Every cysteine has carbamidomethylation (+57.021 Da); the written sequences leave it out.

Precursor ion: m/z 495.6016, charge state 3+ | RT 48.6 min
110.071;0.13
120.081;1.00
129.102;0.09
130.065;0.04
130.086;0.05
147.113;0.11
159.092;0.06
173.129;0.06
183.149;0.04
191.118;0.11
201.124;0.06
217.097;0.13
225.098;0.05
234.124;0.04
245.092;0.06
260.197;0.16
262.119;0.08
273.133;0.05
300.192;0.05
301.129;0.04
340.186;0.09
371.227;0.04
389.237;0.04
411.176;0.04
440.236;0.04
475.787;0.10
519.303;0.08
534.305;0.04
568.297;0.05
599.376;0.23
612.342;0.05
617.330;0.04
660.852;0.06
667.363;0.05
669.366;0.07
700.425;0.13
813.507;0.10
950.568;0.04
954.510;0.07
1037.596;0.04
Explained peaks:
147.113	y1+ +K
260.197	y2+ +L
389.237	y3+ +E
599.376	y5+ +PL
300.192	y5++
700.425	y6+ +T
813.507	y7+ +L
950.568	y8+ +H
475.787	y8++
1037.596	y9+ +S
519.303	y9++
612.342	y10++ +W
669.366	y11++ +N
262.119	b2+ +FN
129.102	y1-H2O+
130.086	y1-NH3+
371.227	y3-H2O+
245.092	b2-NH3+
234.124	a2+
225.098	internal SH
273.133	internal NW-CO
301.129	internal NW
340.186	internal PLE
411.176	internal WSH
110.071	immonium H
120.081	immonium F
159.092	immonium W
Likeliest peptide: FNWSHLTPLELK (confident)
Chemical formula: C71H105N17O18 | Calculated mass: 1483.7823 Da | Bond coverage: 10 of 11 | Neutral mass: 1483.783 Da | Order taken from the database: P8-L9

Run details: The technique used to fragment the peptides was HCD. Source: synthetic peptides.